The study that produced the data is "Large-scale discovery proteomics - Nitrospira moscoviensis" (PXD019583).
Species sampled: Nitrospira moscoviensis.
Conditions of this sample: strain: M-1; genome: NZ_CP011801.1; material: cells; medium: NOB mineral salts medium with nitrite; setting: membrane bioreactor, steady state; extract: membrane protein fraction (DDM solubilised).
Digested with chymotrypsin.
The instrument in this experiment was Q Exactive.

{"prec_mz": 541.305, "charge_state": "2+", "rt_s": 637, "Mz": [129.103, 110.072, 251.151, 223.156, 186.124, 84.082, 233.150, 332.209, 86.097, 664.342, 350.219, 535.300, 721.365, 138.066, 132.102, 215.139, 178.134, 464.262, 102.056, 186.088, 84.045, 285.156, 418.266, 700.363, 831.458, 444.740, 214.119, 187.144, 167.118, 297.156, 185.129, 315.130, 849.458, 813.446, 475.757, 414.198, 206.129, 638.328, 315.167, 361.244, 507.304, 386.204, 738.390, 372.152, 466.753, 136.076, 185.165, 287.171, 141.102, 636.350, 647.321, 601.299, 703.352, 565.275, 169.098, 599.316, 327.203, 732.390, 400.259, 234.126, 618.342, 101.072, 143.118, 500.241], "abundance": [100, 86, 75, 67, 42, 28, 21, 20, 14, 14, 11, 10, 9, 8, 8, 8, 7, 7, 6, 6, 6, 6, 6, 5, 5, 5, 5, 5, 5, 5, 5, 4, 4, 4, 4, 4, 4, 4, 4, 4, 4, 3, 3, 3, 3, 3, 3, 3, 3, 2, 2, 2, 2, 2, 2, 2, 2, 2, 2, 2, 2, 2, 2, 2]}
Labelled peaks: 84.045 (imm(E-18)); 84.082 (imm(K-17)); 86.097 (imm(L/I)); 102.056 (imm(E)); 110.072 (imm(H)); 132.102 (y1); 186.088 (int NA); 186.124 (int GK); 214.119 (int VN); 215.139 (y2-18); 223.156 (a2); 233.150 (y2); 251.151 (b2); 285.156 (int VNA); 287.171 (int GKT); 297.156 (int EGK-18); 315.130 (int NAE); 315.167 (int EGK); 327.203 (int LVN); 332.209 (b3-18); 350.219 (b3); 361.244 (y3); 372.152 (int NAEG); 386.204 (int AEGK); 400.259 (y4-18); 414.198 (int VNAE); 418.266 (y4); 464.262 (b4); 466.753 (b9-18^2); 475.757 (b9^2); 507.304 (a5); 535.300 (b5); 618.342 (y6); 636.350 (a6); 647.321 (b6-17); 664.342 (b6); 703.352 (b7-18); 721.365 (b7); 732.390 (y7); 813.446 (y8-18); 831.458 (y8); 849.458 (b8)
Suggested sequence: HLVNAEGKTL 0.99
Modified residues: none
Theoretical neutral mass: 1080.5928 Da
Matched intensity: 75%
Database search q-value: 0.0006
Stretches of unproven order: H1-L2